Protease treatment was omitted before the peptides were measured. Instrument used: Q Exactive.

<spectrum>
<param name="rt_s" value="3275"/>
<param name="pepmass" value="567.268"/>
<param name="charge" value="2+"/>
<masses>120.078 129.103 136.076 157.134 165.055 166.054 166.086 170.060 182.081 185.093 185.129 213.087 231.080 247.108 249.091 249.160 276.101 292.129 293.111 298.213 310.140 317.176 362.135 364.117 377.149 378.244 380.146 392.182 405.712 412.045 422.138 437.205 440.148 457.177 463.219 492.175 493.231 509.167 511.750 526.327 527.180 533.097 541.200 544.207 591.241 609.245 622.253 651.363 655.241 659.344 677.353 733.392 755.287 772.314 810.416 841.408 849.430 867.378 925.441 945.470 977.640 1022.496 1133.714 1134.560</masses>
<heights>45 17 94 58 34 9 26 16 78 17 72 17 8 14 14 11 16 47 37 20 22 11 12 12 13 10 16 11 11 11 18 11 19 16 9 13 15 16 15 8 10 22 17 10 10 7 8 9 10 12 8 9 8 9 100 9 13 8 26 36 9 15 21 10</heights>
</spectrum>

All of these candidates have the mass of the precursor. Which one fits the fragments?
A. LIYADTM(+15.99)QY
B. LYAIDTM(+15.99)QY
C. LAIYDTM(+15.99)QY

C = LAIYDTM(+15.99)QY.

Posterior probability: 99%
Assignments: 182.081: y1 +Y, 310.140: y2 +Q, 457.177: y3 +M(+15.99), 185.129: b2 +LA, 298.213: b3 +I, 677.353: b6 +YDT, 292.129: y2-H2O, 293.111: y2-NH3, 440.148: y3-NH3, 541.200: y4-NH3, 655.241: y5-H2O, 772.314: y6-CH4SO, 659.344: b6-H2O, 157.134: a2, 362.135: YDT-H2O internal, 364.117: DTM(+15.99) internal, 377.149: TM(+15.99)Q internal, 380.146: YDT internal, 392.182: IYD internal, 463.219: AIYD internal, 492.175: DTM(+15.99)Q internal, 493.231: IYDT internal, 527.180: YDTM(+15.99) internal, 136.076: imm Y